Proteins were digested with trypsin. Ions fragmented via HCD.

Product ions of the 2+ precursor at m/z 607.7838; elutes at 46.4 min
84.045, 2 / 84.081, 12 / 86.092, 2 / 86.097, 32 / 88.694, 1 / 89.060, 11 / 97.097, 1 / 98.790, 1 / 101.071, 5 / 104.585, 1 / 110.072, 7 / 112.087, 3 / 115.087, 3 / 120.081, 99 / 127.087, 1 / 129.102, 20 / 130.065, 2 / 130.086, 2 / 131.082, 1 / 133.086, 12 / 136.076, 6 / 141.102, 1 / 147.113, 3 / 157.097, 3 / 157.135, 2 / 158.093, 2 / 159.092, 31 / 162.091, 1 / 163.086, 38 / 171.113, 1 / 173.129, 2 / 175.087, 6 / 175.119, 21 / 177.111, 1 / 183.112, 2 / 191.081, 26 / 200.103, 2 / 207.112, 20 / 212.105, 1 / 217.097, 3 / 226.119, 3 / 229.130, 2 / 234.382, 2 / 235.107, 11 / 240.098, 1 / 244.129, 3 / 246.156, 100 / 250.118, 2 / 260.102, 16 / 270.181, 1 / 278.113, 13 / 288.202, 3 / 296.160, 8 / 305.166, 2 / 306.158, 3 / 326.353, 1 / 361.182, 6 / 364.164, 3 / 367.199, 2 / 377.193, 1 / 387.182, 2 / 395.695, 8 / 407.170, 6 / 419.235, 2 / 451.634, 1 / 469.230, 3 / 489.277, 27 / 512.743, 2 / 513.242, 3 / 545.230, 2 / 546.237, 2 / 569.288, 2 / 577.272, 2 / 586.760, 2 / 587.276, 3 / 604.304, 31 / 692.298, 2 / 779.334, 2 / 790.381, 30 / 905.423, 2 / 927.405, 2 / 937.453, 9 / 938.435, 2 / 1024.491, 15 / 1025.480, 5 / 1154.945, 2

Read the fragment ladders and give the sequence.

The 2+ precursor at m/z 607.7838 corresponds to a neutral mass of 1213.553 Da.

Stepping through the y ions from the C-terminus, beginning from water plus a proton (19.018):
y1 175.119: +156.101 = R
y2 246.156: +71.037 = A
y3 361.182: +115.026 = D
y4 489.277: +128.095 = K
y5 604.304: +115.027 = D
y6 790.381: +186.077 = W
y7 937.453: +147.072 = F
y8 1024.491: +87.038 = S
Delta mass, final y ion to intact peptide (MH+): 190.07 = F with the terminal +43.01

b-ion ladder, read starting at the N-terminus, from a single proton (1.007):
b1 191.081: +190.074 = F with the terminal +43.01
b2 278.113: +87.032 = S

Calculated mass 1213.552 Da; matched peptide [Carbamyl]-FSFWDKDAR.

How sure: 99%
Peak assignments:
175.12: y1
246.16: y2
361.18: y3
489.28: y4
604.30: y5
790.38: y6
395.70: y6++
937.45: y7
469.23: y7++
1024.49: y8
512.74: y8++
191.08: b1
278.11: b2
158.09: y1-NH3
229.13: y2-NH3
587.28: y5-NH3
387.18: y6-NH3++
260.10: b2-H2O
407.17: b3-H2O
163.09: a1
250.12: a2
207.11: internal SF-CO
217.10: internal SF-H2O
235.11: internal SF
244.13: internal DK
577.27: internal FWDK
84.08: imm K-NH3
112.09: imm R-NH3
120.08: imm F
159.09: imm W
513.24: y8++ 13C